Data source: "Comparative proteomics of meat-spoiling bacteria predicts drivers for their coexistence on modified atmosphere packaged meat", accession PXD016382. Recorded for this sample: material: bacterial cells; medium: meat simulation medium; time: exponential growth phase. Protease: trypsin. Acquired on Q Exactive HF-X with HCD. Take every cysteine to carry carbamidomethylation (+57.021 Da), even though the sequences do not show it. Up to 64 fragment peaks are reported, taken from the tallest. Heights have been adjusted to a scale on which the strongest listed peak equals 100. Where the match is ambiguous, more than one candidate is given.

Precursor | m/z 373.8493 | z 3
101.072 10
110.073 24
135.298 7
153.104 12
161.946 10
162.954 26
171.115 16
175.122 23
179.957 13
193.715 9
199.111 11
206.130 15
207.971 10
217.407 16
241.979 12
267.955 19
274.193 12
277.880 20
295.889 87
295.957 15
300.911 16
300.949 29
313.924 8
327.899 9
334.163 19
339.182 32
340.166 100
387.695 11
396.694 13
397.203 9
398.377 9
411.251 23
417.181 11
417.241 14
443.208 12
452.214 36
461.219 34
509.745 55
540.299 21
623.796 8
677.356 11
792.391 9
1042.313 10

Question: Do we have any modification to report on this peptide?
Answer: No.

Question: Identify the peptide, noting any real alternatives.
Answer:
1. TPEDHEHVR (secure, 99%)

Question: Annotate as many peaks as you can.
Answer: 110.073 -> imm(H); 171.115 -> a2; 175.122 -> y1; 199.111 -> b2; 206.130 -> y3^2; 274.193 -> y2; 339.182 -> y5^2; 340.166 -> y8^3; 387.695 -> y6-H2O^2; 396.694 -> y6^2; 411.251 -> y3; 452.214 -> y7-H2O^2; 461.219 -> y7^2; 509.745 -> y8^2; 540.299 -> y4; 677.356 -> y5; 792.391 -> y6